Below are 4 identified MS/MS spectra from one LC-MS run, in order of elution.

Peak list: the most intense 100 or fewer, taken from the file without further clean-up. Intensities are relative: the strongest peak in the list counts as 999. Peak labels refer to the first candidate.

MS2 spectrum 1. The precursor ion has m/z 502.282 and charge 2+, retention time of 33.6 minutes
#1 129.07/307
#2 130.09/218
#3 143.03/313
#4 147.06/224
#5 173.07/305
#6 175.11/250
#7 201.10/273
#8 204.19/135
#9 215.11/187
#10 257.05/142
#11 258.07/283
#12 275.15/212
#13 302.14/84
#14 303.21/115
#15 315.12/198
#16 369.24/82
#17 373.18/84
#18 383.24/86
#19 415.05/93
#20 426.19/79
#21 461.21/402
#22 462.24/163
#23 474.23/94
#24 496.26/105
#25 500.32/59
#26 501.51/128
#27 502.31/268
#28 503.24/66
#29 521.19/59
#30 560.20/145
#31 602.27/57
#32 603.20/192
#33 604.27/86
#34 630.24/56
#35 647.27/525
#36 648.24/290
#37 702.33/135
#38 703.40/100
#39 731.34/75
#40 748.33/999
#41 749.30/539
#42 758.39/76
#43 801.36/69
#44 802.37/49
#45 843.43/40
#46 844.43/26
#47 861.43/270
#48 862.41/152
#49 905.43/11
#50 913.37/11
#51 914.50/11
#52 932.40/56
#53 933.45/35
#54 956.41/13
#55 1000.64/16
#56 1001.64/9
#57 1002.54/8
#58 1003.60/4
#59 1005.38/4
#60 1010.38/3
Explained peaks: 147.06 (y1), 275.15 (y2), 461.21 (y3), 560.20 (y4), 647.27 (y5), 748.33 (y6), 861.43 (y7), 932.40 (y8), 143.03 (b2), 129.07 (y1-H2O), 257.05 (y2-H2O), 258.07 (y2-NH3), 630.24 (y5-NH3), 315.12 (y5-H2O²⁺), 731.34 (y6-NH3), 843.43 (y7-H2O), 914.50 (y8-H2O), 426.19 (b5-H2O), 462.24 (y3 M+1), 648.24 (y5 M+1), 749.30 (y6 M+1), 862.41 (y7 M+1), 933.45 (y8 M+1)
Ranking:
- AAITSVWQK, secure
Mods: none
Calculated monoisotopic mass: 1002.5498 Da
Explained intensity: 61%

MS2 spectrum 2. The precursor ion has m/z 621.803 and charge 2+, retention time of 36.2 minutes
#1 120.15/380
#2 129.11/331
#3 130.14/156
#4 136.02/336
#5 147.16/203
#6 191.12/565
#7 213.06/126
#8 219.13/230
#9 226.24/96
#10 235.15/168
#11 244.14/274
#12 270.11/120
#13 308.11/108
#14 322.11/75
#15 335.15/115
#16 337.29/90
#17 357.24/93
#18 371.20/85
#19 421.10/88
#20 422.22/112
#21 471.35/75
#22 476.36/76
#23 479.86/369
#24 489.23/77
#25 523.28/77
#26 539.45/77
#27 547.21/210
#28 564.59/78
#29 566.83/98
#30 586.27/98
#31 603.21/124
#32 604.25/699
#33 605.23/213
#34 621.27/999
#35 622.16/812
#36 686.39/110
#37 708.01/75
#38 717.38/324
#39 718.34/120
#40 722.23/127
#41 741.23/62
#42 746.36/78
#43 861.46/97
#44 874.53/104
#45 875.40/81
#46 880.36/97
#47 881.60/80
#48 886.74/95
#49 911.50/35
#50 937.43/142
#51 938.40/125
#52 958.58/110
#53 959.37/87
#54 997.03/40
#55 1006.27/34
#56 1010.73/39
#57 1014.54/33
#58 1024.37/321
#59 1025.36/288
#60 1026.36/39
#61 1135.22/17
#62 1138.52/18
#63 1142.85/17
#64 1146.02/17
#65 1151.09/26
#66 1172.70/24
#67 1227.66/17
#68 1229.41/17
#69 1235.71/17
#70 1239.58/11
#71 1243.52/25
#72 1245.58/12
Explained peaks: 147.16 (y1), 335.15 (y3), 547.21 (y5), 604.25 (y6), 717.38 (y7), 880.36 (y8), 937.43 (y9), 1024.37 (y10), 219.13 (b2), 129.11 (y1-H2O), 191.12 (a2), 586.27 (y6-H2O or y11²⁺), 120.15 (immonium F), 136.02 (immonium Y), 605.23 (y6 M+1), 718.34 (y7 M+1)
Ranking:
- AFSGYLGPDTSK, secure
Mods: none
Calculated monoisotopic mass: 1241.5928 Da
Explained intensity: 41%

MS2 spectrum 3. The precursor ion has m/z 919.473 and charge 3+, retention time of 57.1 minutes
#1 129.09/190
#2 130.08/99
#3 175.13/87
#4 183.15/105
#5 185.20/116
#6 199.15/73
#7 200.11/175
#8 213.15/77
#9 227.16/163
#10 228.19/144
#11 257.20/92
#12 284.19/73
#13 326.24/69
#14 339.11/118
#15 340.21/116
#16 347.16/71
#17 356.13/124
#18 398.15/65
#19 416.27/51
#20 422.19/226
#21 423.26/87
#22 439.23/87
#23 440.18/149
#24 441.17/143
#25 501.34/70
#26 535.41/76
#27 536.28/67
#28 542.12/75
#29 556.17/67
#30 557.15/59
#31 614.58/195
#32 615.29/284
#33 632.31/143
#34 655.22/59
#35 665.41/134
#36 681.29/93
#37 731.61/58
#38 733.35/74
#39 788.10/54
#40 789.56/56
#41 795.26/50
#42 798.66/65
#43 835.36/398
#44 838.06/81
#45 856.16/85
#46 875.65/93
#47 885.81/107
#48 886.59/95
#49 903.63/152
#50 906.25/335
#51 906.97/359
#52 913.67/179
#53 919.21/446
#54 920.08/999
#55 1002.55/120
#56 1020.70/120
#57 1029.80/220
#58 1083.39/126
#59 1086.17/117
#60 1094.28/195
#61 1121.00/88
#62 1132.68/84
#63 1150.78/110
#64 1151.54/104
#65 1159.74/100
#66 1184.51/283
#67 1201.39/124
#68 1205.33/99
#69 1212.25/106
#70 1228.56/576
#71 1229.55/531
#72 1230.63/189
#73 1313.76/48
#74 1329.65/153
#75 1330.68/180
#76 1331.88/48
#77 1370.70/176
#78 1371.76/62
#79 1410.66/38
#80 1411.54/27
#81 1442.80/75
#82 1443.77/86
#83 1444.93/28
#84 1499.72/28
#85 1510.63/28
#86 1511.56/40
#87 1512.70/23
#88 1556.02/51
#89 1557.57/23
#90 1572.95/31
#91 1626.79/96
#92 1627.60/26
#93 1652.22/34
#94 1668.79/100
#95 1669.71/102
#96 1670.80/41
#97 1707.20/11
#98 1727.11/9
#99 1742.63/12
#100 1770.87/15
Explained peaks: 175.13 (y1), 416.27 (y3), 632.31 (y5), 1002.55 (y8), 1228.56 (y10), 1329.65 (y11), 665.41 (y11²⁺), 1442.80 (y12), 1668.79 (y14), 835.36 (y14²⁺), 885.81 (y15²⁺), 1029.80 (y18²⁺), 1094.28 (y19²⁺), 1150.78 (y20²⁺), 1201.39 (y21²⁺), 356.13 (b3), 398.15 (y3-H2O), 1020.70 (y18-H2O²⁺), 339.11 (b3-NH3), 439.23 (b4-H2O), 440.18 (b4-NH3), 681.29 (b6-H2O), 1410.66 (b13-NH3), 1510.63 (b14-H2O), 1511.56 (b14-NH3), 200.11 (a2), 615.29 (y5-NH3 or y10²⁺), 913.67 (precursor-H2O³⁺), 1229.55 (y10 M+1), 1411.54 (b13-NH3 M+1), 1512.70 (b14-NH3 M+1), 1669.71 (y14 M+1)
Ranking:
- QVQTLESSNTPELTPEEQLSEKLR, secure
Mods: none
Calculated monoisotopic mass: 2755.3876 Da
Explained intensity: 38%

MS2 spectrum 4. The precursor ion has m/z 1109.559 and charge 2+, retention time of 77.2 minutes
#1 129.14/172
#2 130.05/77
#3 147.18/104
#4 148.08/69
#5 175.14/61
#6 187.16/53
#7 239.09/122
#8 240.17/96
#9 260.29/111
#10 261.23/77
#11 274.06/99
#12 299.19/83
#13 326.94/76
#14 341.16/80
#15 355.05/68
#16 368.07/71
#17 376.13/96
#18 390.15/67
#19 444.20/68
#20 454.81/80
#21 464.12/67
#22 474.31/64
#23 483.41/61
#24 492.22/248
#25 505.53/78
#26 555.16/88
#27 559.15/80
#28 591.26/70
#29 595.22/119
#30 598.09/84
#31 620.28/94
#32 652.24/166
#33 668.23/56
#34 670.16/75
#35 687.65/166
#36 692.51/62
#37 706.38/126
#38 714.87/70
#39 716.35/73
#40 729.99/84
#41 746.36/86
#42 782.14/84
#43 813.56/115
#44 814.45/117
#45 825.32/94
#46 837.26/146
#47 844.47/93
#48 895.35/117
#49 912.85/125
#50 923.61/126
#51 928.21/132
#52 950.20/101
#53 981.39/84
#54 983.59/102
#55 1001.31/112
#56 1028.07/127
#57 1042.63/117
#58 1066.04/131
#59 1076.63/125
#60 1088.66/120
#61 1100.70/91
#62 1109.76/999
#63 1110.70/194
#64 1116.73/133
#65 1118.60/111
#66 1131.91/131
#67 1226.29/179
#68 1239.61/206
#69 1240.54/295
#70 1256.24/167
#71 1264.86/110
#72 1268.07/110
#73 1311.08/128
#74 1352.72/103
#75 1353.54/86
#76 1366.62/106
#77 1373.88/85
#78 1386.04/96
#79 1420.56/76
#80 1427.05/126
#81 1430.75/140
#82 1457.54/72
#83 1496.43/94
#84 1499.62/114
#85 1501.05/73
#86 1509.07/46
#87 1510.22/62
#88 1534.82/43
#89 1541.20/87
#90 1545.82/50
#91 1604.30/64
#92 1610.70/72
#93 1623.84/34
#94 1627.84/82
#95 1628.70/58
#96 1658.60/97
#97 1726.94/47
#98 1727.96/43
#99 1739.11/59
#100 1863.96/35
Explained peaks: 147.18 (y1), 260.29 (y2), 444.20 (y4), 687.65 (y6), 895.35 (y8), 1239.61 (y11), 620.28 (y11²⁺), 1352.72 (y12), 1499.62 (y13), 1627.84 (y14), 814.45 (y14²⁺), 1726.94 (y15), 1066.04 (y19²⁺), 274.06 (b3), 492.22 (b5), 591.26 (b6), 923.61 (b17²⁺), 129.14 (y1-H2O), 326.94 (b4-H2O), 474.31 (b5-H2O), 464.12 (a5), 1100.70 (precursor-H2O²⁺), 1353.54 (y12 M+1), 1727.96 (y15 M+1)
Ranking:
- SGEAFVQFLSQEHADQALLK, secure
Mods: none
Calculated monoisotopic mass: 2217.1066 Da
Explained intensity: 24%

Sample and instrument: Sample origin: Xenopus laevis. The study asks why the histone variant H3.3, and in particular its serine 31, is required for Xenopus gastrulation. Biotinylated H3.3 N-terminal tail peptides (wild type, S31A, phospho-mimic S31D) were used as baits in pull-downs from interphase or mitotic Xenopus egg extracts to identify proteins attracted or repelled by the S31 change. Conditions of this sample: material: egg extract; extract: biotinylated H3.3 N-terminal tail peptide pull-down, streptavidin beads. Digestion of the proteins employed trypsin. Mass spectrometer Orbitrap Fusion, fragmentation HCD. MS2 resolution: low (0.5 m/z tolerance).